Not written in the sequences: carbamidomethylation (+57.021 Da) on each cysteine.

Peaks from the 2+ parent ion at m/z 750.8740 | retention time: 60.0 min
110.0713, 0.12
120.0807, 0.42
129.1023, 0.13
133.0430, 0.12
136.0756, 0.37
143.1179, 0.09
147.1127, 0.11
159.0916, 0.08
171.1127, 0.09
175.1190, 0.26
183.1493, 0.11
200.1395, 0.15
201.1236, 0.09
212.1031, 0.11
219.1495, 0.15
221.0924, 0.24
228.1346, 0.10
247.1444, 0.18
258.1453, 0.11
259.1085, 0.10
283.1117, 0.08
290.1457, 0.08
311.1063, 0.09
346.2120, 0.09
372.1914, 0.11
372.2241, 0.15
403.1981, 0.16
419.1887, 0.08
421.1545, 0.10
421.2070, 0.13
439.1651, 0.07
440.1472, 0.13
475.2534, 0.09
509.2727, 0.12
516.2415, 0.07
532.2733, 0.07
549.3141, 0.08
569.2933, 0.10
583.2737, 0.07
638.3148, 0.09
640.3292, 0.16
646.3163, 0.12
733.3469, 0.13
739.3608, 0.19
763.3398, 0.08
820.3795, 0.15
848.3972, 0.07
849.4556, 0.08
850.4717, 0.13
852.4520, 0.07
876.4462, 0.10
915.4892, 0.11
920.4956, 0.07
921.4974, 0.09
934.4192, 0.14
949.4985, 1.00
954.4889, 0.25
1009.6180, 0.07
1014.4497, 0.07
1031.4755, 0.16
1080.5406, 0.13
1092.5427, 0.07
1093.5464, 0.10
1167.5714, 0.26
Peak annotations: {"129.1023": "y1-H2O", "136.0756": "imm Y", "147.1127": "y1", "221.0924": "b2", "258.1453": "internal-GIS", "403.1981": "b4-H2O", "421.2070": "b4", "475.2534": "y8^2", "509.2727": "y4", "569.2933": "internal-PITEQ", "638.3148": "y5", "640.3292": "internal-PITEQA", "739.3608": "y6", "852.4520": "y7", "949.4985": "y8", "1080.5406": "y9", "1167.5714": "y10"}
Plausible peptides:
1) YGISMPITEQAYK, 0.99
Calculated mass: 1499.7330 Da
Precursor mass error: +0.3 ppm
Matched intensity: 39%
Cleavages seen: 9 of 12
From protein: Glycerol-3-phosphate dehydrogenase [NAD(P)+] (gpsA, A0A857DIT5)
Organism: Dehalobacter restrictus
Measured neutral mass: 1499.733 Da

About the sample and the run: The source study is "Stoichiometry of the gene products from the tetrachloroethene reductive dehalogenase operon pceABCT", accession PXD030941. The sample derives from Dehalobacter restrictus. The proteins had been digested by trypsin. The fragmentation method was HCD, and the measurements were made on Orbitrap Exploris 480.